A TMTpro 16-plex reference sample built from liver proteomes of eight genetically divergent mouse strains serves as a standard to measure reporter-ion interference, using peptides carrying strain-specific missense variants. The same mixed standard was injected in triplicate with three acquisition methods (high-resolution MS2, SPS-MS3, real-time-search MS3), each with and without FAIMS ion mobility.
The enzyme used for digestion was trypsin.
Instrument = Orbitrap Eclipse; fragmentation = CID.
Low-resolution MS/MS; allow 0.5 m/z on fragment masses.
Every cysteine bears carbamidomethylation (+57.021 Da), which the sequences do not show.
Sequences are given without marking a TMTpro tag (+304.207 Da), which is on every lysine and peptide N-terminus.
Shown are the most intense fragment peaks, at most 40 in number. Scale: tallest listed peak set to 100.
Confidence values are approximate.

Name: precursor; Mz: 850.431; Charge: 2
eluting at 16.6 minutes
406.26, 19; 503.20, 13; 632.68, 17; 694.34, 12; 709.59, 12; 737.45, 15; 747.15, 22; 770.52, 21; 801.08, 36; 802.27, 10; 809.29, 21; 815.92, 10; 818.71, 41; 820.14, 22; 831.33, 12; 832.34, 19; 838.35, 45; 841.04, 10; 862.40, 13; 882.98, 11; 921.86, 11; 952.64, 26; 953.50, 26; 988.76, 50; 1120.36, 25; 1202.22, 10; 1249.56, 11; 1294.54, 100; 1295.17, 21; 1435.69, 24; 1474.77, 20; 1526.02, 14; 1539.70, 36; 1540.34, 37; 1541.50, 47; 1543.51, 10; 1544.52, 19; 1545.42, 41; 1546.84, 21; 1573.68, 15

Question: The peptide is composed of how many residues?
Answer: 9 amino acid residues.

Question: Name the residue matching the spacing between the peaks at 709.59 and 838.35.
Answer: The gap is 128.76, which matches glutamate (E), residue mass 129.04.

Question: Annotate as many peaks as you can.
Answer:
  709.59 y3 +EEK
  838.35 y4 +E
  953.50 y5 +D
  1294.54 y8 +PED
  406.26 b1 +T
  503.20 b2 +P
  747.15 b4 +ED
  862.40 b5 +D
  1120.36 b7 +EE
  1249.56 b8 +E

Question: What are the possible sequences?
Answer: TPEDDEEEK
Confidence in the match: 99%

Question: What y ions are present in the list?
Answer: y3, y4, y5 and y8.

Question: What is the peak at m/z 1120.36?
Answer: The peak at m/z 1120.36 belongs to b7, i.e. the first 7 residues (TPEDDEE), charge 1+.

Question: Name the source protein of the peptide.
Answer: Mitochondrial inner membrane m-AAA protease component paraplegin (Spg7, Q3ULF4), residues 120 to 128.

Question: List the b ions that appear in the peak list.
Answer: b1, b2, b4, b5, b7 and b8.